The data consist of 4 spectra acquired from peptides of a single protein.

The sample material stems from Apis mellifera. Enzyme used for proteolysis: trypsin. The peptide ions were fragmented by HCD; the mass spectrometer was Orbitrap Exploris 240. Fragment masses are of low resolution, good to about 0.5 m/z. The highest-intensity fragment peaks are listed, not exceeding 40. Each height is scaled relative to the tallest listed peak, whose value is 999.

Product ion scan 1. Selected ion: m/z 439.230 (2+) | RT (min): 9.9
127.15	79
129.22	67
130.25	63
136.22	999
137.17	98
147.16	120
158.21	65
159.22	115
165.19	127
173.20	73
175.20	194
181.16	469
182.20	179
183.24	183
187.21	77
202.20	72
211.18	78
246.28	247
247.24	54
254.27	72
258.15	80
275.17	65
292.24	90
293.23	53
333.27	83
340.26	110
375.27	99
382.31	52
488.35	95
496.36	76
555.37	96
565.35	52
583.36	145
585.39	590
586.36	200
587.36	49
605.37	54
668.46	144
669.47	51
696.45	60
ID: RPQNSLY
ID confidence: 0.95
Other candidates: none close
Marked peaks:
127.15	79	?
129.22	67	a1
130.25	63	?
136.22	999	immonium Y
137.17	98	?
147.16	120	?
158.21	65	?
159.22	115	?
165.19	127	?
173.20	73	?
175.20	194	?
181.16	469	?
182.20	179	?
183.24	183	?
187.21	77	?
202.20	72	?
211.18	78	?
246.28	247	?
247.24	54	?
254.27	72	b2
258.15	80	?
275.17	65	?
292.24	90	b5++
293.23	53	?
333.27	83	?
340.26	110	?
375.27	99	?
382.31	52	?
488.35	95	?
496.36	76	?
555.37	96	a5
565.35	52	b5-H2O
583.36	145	b5
585.39	590	?
586.36	200	?
587.36	49	?
605.37	54	?
668.46	144	a6
669.47	51	?
696.45	60	b6

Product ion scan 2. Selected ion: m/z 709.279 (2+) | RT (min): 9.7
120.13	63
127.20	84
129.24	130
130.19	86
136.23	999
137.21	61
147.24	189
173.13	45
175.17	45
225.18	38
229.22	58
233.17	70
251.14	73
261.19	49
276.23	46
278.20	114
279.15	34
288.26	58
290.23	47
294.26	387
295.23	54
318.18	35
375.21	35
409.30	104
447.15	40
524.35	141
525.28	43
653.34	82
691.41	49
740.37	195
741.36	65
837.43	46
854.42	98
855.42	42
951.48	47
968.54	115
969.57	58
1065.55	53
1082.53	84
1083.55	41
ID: GDYNNNSEDDFK
ID confidence: 0.99
Other candidates: none close
Marked peaks:
120.13	63	immonium F
127.20	84	?
129.24	130	y1-H2O
130.19	86	?
136.23	999	immonium Y
137.21	61	?
147.24	189	y1
173.13	45	b2
175.17	45	?
225.18	38	?
229.22	58	?
233.17	70	?
251.14	73	?
261.19	49	?
276.23	46	y2-H2O
278.20	114	?
279.15	34	?
288.26	58	?
290.23	47	?
294.26	387	y2
295.23	54	?
318.18	35	b3-H2O
375.21	35	?
409.30	104	y3
447.15	40	?
524.35	141	y4
525.28	43	y4 M+1
653.34	82	y5
691.41	49	?
740.37	195	y6
741.36	65	y6 M+1
837.43	46	y7-NH3
854.42	98	y7
855.42	42	y7 M+1
951.48	47	y8-NH3
968.54	115	y8
969.57	58	y8 M+1
1065.55	53	y9-NH3
1082.53	84	y9
1083.55	41	y9 M+1

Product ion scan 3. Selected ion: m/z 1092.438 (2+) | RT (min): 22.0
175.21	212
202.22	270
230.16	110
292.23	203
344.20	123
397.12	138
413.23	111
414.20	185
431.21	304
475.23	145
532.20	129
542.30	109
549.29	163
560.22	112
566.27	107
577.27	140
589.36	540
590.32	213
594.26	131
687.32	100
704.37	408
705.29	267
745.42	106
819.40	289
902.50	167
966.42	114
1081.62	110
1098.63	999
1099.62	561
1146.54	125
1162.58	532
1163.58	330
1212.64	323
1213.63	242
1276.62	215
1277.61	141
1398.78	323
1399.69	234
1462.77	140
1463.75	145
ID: SNNDYQWNPVM(ox)DDNGNER
ID confidence: 0.99
Other candidates: none close
Marked peaks:
175.21	212	y1
202.22	270	b2
230.16	110	?
292.23	203	?
344.20	123	?
397.12	138	?
413.23	111	b4-H2O
414.20	185	b4-NH3
431.21	304	b4
475.23	145	y4
532.20	129	?
542.30	109	?
549.29	163	?
560.22	112	?
566.27	107	a5
577.27	140	b5-NH3
589.36	540	y5
590.32	213	y5 M+1
594.26	131	b5
687.32	100	y6-NH3
704.37	408	y6
705.29	267	?
745.42	106	?
819.40	289	y7
902.50	167	?
966.42	114	y8
1081.62	110	?
1098.63	999	?
1099.62	561	?
1146.54	125	?
1162.58	532	y10
1163.58	330	y10 M+1
1212.64	323	?
1213.63	242	?
1276.62	215	y11
1277.61	141	y11 M+1
1398.78	323	?
1399.69	234	?
1462.77	140	y12
1463.75	145	?

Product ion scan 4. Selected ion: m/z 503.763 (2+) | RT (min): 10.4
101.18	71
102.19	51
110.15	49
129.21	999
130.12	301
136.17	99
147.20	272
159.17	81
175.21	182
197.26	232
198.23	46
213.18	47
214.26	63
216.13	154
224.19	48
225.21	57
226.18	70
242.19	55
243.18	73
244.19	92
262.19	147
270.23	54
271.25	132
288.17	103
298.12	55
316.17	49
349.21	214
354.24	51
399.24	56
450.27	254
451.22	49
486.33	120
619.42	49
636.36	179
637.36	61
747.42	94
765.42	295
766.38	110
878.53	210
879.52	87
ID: KIEWTSDK
ID confidence: 0.99
Other candidates: none close
Marked peaks:
101.18	71	a1
102.19	51	?
110.15	49	?
129.21	999	y1-H2O
130.12	301	?
136.17	99	?
147.20	272	y1
159.17	81	immonium W
175.21	182	?
197.26	232	?
198.23	46	?
213.18	47	?
214.26	63	a2
216.13	154	?
224.19	48	b2-H2O
225.21	57	b2-NH3
226.18	70	?
242.19	55	b2
243.18	73	?
244.19	92	y2-H2O
262.19	147	y2
270.23	54	?
271.25	132	?
288.17	103	?
298.12	55	?
316.17	49	?
349.21	214	y3
354.24	51	b3-NH3
399.24	56	?
450.27	254	y4
451.22	49	y4 M+1
486.33	120	?
619.42	49	y5-NH3
636.36	179	y5
637.36	61	y5 M+1
747.42	94	y6-H2O
765.42	295	y6
766.38	110	y6 M+1
878.53	210	y7
879.52	87	y7 M+1

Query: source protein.
Hemocytin isoform X1 (LOC411597, A0A7M7GRN2).